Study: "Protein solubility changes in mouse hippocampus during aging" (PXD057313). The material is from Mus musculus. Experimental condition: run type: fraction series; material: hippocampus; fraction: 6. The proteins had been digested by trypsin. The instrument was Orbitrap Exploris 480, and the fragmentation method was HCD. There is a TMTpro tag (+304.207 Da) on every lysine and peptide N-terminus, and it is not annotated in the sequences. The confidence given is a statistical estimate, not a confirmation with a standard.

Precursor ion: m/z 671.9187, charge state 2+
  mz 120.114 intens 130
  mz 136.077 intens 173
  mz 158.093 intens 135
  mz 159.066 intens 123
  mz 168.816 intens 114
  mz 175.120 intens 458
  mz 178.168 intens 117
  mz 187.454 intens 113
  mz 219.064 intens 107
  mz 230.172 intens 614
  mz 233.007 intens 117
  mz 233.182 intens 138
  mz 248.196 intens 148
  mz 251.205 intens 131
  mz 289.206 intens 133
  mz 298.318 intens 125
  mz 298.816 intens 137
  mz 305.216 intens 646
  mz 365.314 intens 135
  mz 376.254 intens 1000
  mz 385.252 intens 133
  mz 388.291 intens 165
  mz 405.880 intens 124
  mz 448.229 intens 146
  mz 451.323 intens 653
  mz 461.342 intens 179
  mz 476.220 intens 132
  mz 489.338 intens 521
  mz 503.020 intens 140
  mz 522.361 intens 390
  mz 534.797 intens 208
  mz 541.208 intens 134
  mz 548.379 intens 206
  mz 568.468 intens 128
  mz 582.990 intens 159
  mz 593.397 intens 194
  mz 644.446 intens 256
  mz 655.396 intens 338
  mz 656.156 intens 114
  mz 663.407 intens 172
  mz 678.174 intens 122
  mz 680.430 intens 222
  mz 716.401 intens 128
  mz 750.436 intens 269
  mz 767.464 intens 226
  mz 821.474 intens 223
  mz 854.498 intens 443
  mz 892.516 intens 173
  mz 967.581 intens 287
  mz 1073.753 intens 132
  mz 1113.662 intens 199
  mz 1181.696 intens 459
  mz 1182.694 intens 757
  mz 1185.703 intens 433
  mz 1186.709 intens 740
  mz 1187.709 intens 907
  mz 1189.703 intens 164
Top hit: AISSSAAK
Certainty: very high
Modifications: only the fixed ones; Precursor mass error: +8.6 ppm; Intensity explained: 38%; Bond coverage: 7 of 7; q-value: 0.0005; Protein: Glutamyl-tRNA(Gln) amidotransferase subunit B, mitochondrial (Gatb, Q99JT1); Protein positions: 462-469; Observed mass: 1341.823 Da
Marked peaks:
  mz 120.114 intens 130 "unknown"
  mz 136.077 intens 173 "unknown"
  mz 158.093 intens 135 "unknown"
  mz 159.066 intens 123 "unknown"
  mz 168.816 intens 114 "unknown"
  mz 175.120 intens 458 "unknown"
  mz 178.168 intens 117 "unknown"
  mz 187.454 intens 113 "unknown"
  mz 219.064 intens 107 "unknown"
  mz 230.172 intens 614 "unknown"
  mz 233.007 intens 117 "unknown"
  mz 233.182 intens 138 "unknown"
  mz 248.196 intens 148 "unknown"
  mz 251.205 intens 131 "unknown"
  mz 289.206 intens 133 "unknown"
  mz 298.318 intens 125 "unknown"
  mz 298.816 intens 137 "unknown"
  mz 305.216 intens 646 "whole tag"
  mz 365.314 intens 135 "unknown"
  mz 376.254 intens 1000 "b1"
  mz 385.252 intens 133 "unknown"
  mz 388.291 intens 165 "unknown"
  mz 405.880 intens 124 "unknown"
  mz 448.229 intens 146 "unknown"
  mz 451.323 intens 653 "y1"
  mz 461.342 intens 179 "a2"
  mz 476.220 intens 132 "unknown"
  mz 489.338 intens 521 "b2"
  mz 503.020 intens 140 "unknown"
  mz 522.361 intens 390 "y2"
  mz 534.797 intens 208 "unknown"
  mz 541.208 intens 134 "unknown"
  mz 548.379 intens 206 "a3"
  mz 568.468 intens 128 "unknown"
  mz 582.990 intens 159 "unknown"
  mz 593.397 intens 194 "y3"
  mz 644.446 intens 256 "unknown"
  mz 655.396 intens 338 "unknown"
  mz 656.156 intens 114 "unknown"
  mz 663.407 intens 172 "b4"
  mz 678.174 intens 122 "unknown"
  mz 680.430 intens 222 "y4"
  mz 716.401 intens 128 "unknown"
  mz 750.436 intens 269 "b5"
  mz 767.464 intens 226 "y5"
  mz 821.474 intens 223 "b6"
  mz 854.498 intens 443 "y6"
  mz 892.516 intens 173 "b7"
  mz 967.581 intens 287 "y7"
  mz 1073.753 intens 132 "unknown"
  mz 1113.662 intens 199 "unknown"
  mz 1181.696 intens 459 "unknown"
  mz 1182.694 intens 757 "unknown"
  mz 1185.703 intens 433 "unknown"
  mz 1186.709 intens 740 "unknown"
  mz 1187.709 intens 907 "unknown"
  mz 1189.703 intens 164 "unknown"